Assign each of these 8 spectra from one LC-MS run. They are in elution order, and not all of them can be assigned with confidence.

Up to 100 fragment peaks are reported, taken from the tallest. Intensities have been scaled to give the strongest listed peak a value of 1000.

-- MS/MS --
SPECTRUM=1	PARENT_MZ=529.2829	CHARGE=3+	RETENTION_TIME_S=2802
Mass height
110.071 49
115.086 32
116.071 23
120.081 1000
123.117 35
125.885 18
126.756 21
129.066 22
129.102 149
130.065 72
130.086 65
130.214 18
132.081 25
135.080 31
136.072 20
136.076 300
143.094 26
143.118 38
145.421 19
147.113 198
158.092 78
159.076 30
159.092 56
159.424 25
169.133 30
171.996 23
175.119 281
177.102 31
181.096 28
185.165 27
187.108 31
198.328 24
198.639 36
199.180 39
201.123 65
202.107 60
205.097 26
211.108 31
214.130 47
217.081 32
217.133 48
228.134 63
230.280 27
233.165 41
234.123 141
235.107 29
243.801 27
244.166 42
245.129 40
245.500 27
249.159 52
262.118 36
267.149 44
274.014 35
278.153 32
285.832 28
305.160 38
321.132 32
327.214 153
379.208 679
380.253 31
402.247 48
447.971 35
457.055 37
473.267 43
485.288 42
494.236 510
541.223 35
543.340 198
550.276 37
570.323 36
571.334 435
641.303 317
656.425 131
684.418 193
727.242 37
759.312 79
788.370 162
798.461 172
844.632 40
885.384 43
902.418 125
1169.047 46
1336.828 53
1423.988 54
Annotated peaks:
  175.12 y1 +R
  379.21 y3 +GF
  494.24 y4 +D
  641.30 y5 +F
  788.37 y6 +F
  902.42 y7 +N
  327.21 b3 +GR[Methyl]V
  571.33 b5 +PF
  684.42 b6 +I
  798.46 b7 +N
  473.27 b8++ +F
  158.09 y1-NH3
  305.16 y2-NH3
  885.38 y7-NH3
  543.34 a5
  656.43 a6
  177.10 int GF-CO
  205.10 int GF
  217.13 int PF-CO
  228.13 int IN
  234.12 int NF-CO
  245.13 int PF
  262.12 int NF
  120.08 F immonium
Call: GR[Methyl]VPFINFFDGFR
Assignment confidence: 35%
Lower-ranked matches: GR[Methyl]VPFLNFFDGFR (35%)
The sequence fits with Ile and with Leu.

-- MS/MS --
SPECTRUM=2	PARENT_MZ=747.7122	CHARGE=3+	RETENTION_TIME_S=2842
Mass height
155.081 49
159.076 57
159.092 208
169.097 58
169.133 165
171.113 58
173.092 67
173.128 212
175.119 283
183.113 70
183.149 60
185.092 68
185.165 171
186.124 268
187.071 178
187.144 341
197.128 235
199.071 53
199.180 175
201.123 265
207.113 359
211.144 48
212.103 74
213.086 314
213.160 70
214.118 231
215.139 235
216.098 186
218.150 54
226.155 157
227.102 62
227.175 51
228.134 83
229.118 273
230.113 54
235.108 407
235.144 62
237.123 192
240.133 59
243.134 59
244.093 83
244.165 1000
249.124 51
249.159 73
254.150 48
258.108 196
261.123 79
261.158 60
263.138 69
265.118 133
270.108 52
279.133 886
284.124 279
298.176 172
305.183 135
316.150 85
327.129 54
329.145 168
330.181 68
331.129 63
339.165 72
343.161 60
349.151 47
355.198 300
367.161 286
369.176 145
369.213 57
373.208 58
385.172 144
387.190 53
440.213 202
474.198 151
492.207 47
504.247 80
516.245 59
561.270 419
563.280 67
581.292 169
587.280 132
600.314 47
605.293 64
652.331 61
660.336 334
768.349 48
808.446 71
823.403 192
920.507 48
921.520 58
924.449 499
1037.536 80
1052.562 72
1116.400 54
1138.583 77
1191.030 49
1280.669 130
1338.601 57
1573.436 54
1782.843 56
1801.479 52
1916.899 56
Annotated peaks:
  244.17 y2 +PK
  373.21 y3 +E
  504.25 y4 +M
  561.27 y5 +G
  660.34 y6 +V
  823.40 y7 +Y
  924.45 y8 +T
  1037.54 y9 +I
  1138.58 y10 +T
  235.11 b2 +FS
  605.29 b6
  226.16 y2-H2O
  355.20 y3-H2O
  330.18 b3-H2O
  516.25 b5-H2O
  587.28 b6-H2O
  207.11 a2
  240.13 int AAP
  258.11 int DAA
  284.12 int APD
  316.15 int SID
  385.17 int PDAT
  387.19 int SIDA
Call: FSIDAAPDATLTITYVGMEPK as its M+1 isotope
Assignment confidence: 99%
Explained intensity: 35%
Cleavages seen: 11 of 20
Order not fixed by the main ion series: F1-S2, I3-A6, P7-L11, P20-K21

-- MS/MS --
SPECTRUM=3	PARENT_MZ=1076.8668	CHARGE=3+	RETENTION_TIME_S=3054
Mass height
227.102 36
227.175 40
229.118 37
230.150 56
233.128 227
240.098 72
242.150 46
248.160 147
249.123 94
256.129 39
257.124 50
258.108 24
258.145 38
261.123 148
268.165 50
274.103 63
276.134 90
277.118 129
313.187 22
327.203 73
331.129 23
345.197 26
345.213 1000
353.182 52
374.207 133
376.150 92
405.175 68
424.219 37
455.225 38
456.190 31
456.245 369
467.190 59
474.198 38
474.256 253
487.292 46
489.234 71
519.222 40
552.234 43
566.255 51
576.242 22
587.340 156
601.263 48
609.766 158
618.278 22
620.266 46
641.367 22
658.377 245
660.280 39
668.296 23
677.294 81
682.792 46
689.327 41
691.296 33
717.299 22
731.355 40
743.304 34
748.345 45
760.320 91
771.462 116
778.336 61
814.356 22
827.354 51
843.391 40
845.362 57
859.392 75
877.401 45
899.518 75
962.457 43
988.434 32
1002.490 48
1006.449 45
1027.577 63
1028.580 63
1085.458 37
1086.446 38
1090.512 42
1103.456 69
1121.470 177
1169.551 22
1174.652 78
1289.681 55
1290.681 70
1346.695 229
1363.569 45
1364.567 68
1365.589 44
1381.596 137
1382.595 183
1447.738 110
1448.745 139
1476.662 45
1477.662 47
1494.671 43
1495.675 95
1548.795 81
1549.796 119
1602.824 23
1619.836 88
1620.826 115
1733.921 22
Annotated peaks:
  248.16 y2 +TK
  345.21 y3 +P
  474.26 y4 +E
  587.34 y5 +L
  658.38 y6 +A
  771.46 y7 +L
  899.52 y8 +Q
  1027.58 y9 +Q
  1174.65 y10 +F
  1289.68 y11 +D
  1346.70 y12 +G
  1447.74 y13 +T
  1548.80 y14 +T
  1619.84 y15 +A
  277.12 b2 +FE
  405.18 b3 +Q
  519.22 b5 +GG
  620.27 b6 +T
  677.29 b7 +G
  778.34 b8 +T
  877.40 b9 +V
  1006.45 b10 +E
  1121.47 b11 +D
  1381.60 b13 +PY
  1494.67 b14 +L
  230.15 y2-H2O
  327.20 y3-H2O
  456.25 y4-H2O
  229.12 y4-NH3++
  1602.82 y15-NH3
  760.32 b8-H2O
  859.39 b9-H2O
  988.43 b10-H2O
  1103.46 b11-H2O
  1363.57 b13-H2O
  1364.57 b13-NH3
  1476.66 b14-H2O
  1477.66 b14-NH3
  249.12 a2
  227.10 int EP
  227.18 int LI
  233.13 int PY-CO
  240.10 int EQ-H2O
  242.15 int QL
  257.12 int QQ
  258.11 int EQ
  258.15 int GTV
  261.12 int PY
  274.10 int TGD
  276.13 int FQ
  313.19 int QLA
  374.21 int PYL
  376.15 int DPY
  487.29 int PYLI
  489.23 int DPYL
  1028.58 y9 13C
  1290.68 y11 13C
  1382.60 b13 13C
  1448.75 y13 13C
  1495.68 b14 13C
  1549.80 y14 13C
  1620.83 y15 13C
Call: FEQGGTGTVEDPYLIATTGDFQQLALEPTK as its M+2 isotope
Assignment confidence: 99%
Explained intensity: 81%
Cleavages seen: 25 of 29
Order not fixed by the main ion series: F1-E2, P12-Y13, T29-K30

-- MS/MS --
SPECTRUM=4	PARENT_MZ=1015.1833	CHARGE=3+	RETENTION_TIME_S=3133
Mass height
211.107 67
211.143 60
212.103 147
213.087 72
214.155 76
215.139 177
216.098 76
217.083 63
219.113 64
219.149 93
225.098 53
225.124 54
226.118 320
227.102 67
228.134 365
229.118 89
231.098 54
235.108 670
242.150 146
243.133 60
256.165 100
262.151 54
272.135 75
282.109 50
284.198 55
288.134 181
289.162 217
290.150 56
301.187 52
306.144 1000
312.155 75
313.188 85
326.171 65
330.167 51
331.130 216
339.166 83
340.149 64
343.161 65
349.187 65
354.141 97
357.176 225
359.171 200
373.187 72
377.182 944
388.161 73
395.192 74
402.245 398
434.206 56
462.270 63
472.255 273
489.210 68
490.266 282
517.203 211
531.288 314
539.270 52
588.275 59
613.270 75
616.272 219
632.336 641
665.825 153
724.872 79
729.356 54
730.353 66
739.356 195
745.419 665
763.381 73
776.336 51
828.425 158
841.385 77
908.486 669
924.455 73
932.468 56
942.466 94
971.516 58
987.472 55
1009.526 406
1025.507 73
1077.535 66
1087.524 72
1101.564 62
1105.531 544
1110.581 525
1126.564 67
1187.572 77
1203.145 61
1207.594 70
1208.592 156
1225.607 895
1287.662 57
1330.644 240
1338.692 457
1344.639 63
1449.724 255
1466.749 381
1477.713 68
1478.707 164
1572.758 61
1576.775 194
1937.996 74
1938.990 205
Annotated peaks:
  289.16 y2 +NR
  402.25 y3 +L
  531.29 y4 +E
  632.34 y5 +T
  745.42 y6 +L
  908.49 y7 +Y
  1009.53 y8 +T
  1110.58 y9 +T
  1225.61 y10 +D
  1338.69 y11 +L
  1466.75 y12 +Q
  1938.00 y16
  235.11 b2 +SF
  306.14 b3 +A
  377.18 b4 +A
  490.27 b5 +L
  942.47 b9
  1105.53 b10 +Y
  1330.64 b12 +PQ
  665.83 b12++
  1477.71 b13 +F
  739.36 b13++
  1576.78 b14 +V
  272.14 y2-NH3
  1207.59 y10-H2O
  1449.72 y12-NH3
  724.87 y12-H2O++
  288.13 b3-H2O
  359.17 b4-H2O
  472.26 b5-H2O
  924.46 b9-H2O
  1087.52 b10-H2O
  730.35 b13-H2O++
  349.19 a4
  462.27 a5
  1077.54 a10
  211.11 int VE-H2O
  213.09 int TE-H2O
  214.16 int QL-CO
  215.14 int LT
  217.08 int ES
  219.11 int FA
  225.10 int SH
  225.12 int EL-H2O
  226.12 int PQ
  228.13 int VQ
  229.12 int VE
  231.10 int TE
  242.15 int QL
  243.13 int EL
  256.17 int AAL
  284.20 int ALV
  290.15 int FAA
  312.16 int LDT-H2O
  330.17 int LDT
  354.14 int ESH
  357.18 int QLD
  373.19 int PQF
  388.16 int SHY
  517.20 int ESHY
  1208.59 y10-H2O 13C
  1478.71 b13 13C
  1938.99 y16 13C
Call: SFAALVESHYPQFVQLDTTYLTELNR as its M+1 isotope
Assignment confidence: 99%
Explained intensity: 84%
Cleavages seen: 19 of 25
Order not fixed by the main ion series: S1-F2, V6-H9, P11-Q12, N25-R26

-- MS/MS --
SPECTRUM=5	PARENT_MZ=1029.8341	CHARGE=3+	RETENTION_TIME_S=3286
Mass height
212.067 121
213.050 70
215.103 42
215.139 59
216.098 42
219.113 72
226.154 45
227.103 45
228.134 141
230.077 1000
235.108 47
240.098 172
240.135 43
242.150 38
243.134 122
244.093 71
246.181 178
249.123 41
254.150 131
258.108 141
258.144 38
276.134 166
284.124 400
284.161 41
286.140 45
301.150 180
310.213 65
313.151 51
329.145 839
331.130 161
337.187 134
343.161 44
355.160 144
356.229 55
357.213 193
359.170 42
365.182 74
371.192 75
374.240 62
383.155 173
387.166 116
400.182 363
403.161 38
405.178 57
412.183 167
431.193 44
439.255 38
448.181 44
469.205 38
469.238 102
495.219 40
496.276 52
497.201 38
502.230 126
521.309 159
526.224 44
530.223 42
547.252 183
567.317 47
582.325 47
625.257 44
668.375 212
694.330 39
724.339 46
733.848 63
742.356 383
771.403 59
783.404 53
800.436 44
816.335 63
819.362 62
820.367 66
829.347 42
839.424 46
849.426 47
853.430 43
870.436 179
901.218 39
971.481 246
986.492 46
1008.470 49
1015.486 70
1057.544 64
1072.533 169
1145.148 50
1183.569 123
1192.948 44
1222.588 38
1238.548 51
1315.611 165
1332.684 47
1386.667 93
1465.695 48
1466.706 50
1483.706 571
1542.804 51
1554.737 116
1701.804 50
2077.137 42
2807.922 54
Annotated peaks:
  246.18 y2 +VK
  374.24 y3 +Q
  521.31 y4 +F
  668.38 y5 +F
  783.40 y6 +D
  870.44 y7 +S
  971.48 y8 +T
  1072.53 y9 +T
  1315.61 y11 +DQ
  1483.71 y13 +PA
  742.36 y13++
  1554.74 y14 +A
  1701.80 y15 +F
  230.08 b2 +DN
  329.15 b3 +V
  400.18 b4 +A
  547.25 b5 +F
  819.36 b8 +SQG
  1015.49 b10 +PV
  356.23 y3-H2O
  357.21 y3-NH3
  1183.57 y10-NH3
  1465.70 y13-H2O
  733.85 y13-NH3++
  212.07 b2-H2O
  213.05 b2-NH3
  383.16 b4-NH3
  530.22 b5-NH3
  301.15 a3
  215.14 int IE-CO
  216.10 int SQ
  219.11 int AF
  228.13 int QV
  235.11 int FS
  240.10 int EQ-H2O
  240.14 int APA
  243.13 int IE
  244.09 int DQ
  254.15 int GPV
  258.11 int EQ
  276.13 int QF
  284.12 int PAD
  310.21 int PVI
  355.16 int APAD
  371.19 int IEQ
  387.17 int EQF-H2O
  405.18 int EQF
  412.18 int PADQ
  439.26 int PVIE
  497.20 int SDFF
  567.32 int PVIEQ
  820.37 b8 13C
  1466.71 y13-H2O 13C
Call: DNVAFSQGPVIEQFAPADQTTSDFFQVK as its M+1 isotope
Assignment confidence: 95%
Explained intensity: 77%
Cleavages seen: 18 of 27
Order not fixed by the main ion series: D1-N2, S6-G8, P9-V10, I11-Q13, P16-A17, D18-Q19, V27-K28

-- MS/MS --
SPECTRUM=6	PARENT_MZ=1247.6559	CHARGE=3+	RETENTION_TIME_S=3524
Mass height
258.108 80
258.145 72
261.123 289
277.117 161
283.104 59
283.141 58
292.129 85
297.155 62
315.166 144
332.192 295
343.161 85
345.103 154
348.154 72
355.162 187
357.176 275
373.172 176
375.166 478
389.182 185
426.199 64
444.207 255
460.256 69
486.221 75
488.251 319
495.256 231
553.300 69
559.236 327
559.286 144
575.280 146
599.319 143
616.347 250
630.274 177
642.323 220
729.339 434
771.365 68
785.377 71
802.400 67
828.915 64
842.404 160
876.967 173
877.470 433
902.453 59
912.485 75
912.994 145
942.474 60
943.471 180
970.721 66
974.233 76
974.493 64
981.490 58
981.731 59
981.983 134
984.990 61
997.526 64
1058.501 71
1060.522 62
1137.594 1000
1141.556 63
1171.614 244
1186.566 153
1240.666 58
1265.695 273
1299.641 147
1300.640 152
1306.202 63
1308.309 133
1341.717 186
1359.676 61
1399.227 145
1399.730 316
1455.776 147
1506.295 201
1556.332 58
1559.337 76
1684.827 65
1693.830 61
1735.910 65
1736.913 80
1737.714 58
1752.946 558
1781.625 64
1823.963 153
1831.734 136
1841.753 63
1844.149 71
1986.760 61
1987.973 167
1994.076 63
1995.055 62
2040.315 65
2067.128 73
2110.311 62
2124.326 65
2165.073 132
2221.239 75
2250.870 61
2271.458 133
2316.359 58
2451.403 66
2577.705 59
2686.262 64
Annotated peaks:
  332.19 y3 +GQK
  495.26 y4 +Y
  642.32 y5 +F
  771.37 y6 +E
  842.40 y7 +A
  1137.59 y10 +PVV
  1265.70 y11 +K
  1752.95 y15
  876.97 y15++
  1823.96 y16 +A
  912.49 y16++
  1994.08 y18 +GL
  373.17 b3 +DKE
  444.21 b4 +A
  559.24 b5 +D
  630.27 b6 +A
  729.34 b7 +V
  943.47 b9 +TL
  1058.50 b10 +D
  1186.57 b12 +AG
  1299.64 b13 +L
  1399.73 b27++
  258.15 y2-NH3
  315.17 y3-NH3
  1735.91 y15-NH3
  355.16 b3-H2O
  426.20 b4-H2O
  828.92 b16-H2O++
  984.99 b20-H2O++
  258.11 int ADA
  261.12 int PY
  277.12 int FE
  348.15 int FEA
  357.18 int ADAV
  375.17 int PYN
  488.25 int PYNL
  616.35 int PYNLK
  877.47 y15++ 13C
  912.99 y16++ 13C
  1300.64 b13 13C
  1736.91 y15-NH3 13C
Call: DKEADAVTLDAGLVFEAGLAPYNLKPVVAEFYGQK as its M+2 isotope
Assignment confidence: 70%
Lower-ranked matches: DKEADAVTLDAGLVFEAGLAPYN[Deamidated]LKPVVAEFYGQK as its M+1 isotope (25%)
A deamidated peptide is hard to tell from a heavier isotope of the unmodified one.

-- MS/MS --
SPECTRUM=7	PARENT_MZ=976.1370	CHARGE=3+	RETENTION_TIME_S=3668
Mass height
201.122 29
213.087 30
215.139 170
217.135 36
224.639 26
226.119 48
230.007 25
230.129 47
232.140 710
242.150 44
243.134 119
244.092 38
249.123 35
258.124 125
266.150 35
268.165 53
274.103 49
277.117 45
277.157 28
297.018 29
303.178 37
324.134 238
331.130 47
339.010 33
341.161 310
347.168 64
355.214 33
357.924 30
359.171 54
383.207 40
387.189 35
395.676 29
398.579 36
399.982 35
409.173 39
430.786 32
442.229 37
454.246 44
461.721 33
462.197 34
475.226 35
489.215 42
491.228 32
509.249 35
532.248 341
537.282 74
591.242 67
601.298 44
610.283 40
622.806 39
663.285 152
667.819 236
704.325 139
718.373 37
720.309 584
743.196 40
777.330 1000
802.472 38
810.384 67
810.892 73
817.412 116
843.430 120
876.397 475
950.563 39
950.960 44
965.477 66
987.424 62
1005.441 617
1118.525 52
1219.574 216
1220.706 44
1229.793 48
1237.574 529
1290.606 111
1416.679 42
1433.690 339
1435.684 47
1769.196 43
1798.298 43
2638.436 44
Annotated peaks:
  232.14 y2 +GR
  347.17 y3 +D
  475.23 y4 +Q
  532.25 y5 +G
  663.29 y6 +M
  720.31 y7 +G
  704.33 b6
  817.41 b7 +L
  1237.57 b11
  1433.69 b13 +PV
  1219.57 b11-H2O
  1416.68 b13-NH3
  274.10 int TGD
  341.16 int WAT-H2O
  359.17 int WAT
  383.21 int PVW
  454.25 int PVWA
  462.20 int PSYN
  591.24 int PSYNE
Call: IPSYNELFTGDPVWATLEVAGMGQDGR as its M+3 isotope
Assignment confidence: 90%
Explained intensity: 42%
Cleavages seen: 10 of 26
Order not fixed by the main ion series: I1-E6, F8-D11, P12-V13, W14-A20, G26-R27

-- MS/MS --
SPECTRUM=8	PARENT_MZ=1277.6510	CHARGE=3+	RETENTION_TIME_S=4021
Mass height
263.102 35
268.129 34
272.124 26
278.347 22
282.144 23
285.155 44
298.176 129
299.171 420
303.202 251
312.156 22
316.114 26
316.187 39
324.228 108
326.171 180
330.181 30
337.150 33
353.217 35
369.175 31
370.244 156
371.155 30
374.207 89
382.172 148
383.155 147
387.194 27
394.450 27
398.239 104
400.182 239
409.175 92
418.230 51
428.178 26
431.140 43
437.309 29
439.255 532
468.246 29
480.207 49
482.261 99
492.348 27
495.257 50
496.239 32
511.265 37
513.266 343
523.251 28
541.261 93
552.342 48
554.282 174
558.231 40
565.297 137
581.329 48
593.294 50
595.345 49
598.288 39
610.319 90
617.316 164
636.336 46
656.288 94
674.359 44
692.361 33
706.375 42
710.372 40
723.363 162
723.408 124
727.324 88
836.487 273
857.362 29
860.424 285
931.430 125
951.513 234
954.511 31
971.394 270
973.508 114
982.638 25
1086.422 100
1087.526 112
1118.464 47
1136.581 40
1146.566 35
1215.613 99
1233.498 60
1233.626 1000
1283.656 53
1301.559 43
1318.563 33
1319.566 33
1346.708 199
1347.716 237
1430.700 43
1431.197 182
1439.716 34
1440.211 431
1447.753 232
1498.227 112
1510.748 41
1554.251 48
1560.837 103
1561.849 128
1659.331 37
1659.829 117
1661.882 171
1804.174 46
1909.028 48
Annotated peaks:
  303.20 y3 +GVK
  418.23 y4 +D
  565.30 y5 +F
  636.34 y6 +A
  723.36 y7 +S
  860.42 y8 +H
  973.51 y9 +L
  1136.58 y10 +Y
  1233.63 y11 +P
  617.32 y11++
  1346.71 y12 +L
  1447.75 y13 +T
  1560.84 y14 +L
  1661.88 y15 +T
  954.51 y17++ +FV
  1439.72 y27++
  299.17 b3 +IQG
  398.24 b4 +V
  513.27 b5 +D
  610.32 b6 +P
  723.41 b7 +I
  836.49 b8 +L
  951.51 b9 +D
  1215.61 y11-H2O
  1430.70 y27-H2O++
  1431.20 y27-NH3++
  282.14 b3-NH3
  495.26 b5-H2O
  496.24 b5-NH3
  593.29 b6-NH3
  706.38 b7-NH3
  1659.83 b17-H2O
  370.24 a4
  263.10 int DF
  272.12 int GVD
  285.16 int QGV
  298.18 int TLT-H2O
  312.16 int VDP
  316.11 int GEE
  316.19 int TLT
  324.23 int PIL
  326.17 int DPI
  369.18 int GVDP
  371.16 int PSEG
  374.21 int LPY
  400.18 int QGVD
  428.18 int PSEGG
  431.14 int GEED
  439.26 int DPIL
  511.27 int PYLH
  541.26 int PSEGGL
  1347.72 y12 13C
  1440.21 y27++ 13C
  1561.85 y14 13C
Call: IQGVDPILDPSEGGLGEEDFVTLTLPYLHSAFDGVK as its M+2 isotope
Assignment confidence: 99%
Explained intensity: 74%
Cleavages seen: 21 of 35
Order not fixed by the main ion series: I1-G3, P10-D19, F20-V21, G34-K36

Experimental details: Proteolysis: trypsin. Acquisition details: instrument Q Exactive, fragmentation HCD.